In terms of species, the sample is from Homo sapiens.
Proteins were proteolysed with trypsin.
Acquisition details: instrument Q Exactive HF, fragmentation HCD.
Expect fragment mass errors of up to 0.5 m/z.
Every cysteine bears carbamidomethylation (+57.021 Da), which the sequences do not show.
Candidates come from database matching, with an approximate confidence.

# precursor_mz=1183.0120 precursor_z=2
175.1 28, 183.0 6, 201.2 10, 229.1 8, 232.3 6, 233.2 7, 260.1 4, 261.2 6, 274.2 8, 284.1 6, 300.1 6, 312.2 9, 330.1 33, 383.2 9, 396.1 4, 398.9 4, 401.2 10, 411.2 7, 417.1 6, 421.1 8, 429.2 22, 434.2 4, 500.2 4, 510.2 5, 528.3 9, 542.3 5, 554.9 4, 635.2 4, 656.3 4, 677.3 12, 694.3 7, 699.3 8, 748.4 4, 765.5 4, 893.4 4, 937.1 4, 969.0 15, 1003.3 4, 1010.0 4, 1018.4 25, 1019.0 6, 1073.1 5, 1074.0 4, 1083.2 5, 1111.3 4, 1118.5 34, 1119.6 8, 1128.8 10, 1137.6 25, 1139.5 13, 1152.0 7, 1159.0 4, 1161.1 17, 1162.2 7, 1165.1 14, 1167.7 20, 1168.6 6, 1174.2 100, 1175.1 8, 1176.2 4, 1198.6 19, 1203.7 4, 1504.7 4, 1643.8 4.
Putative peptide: none found
Precursor neutral mass: 2364.009 Da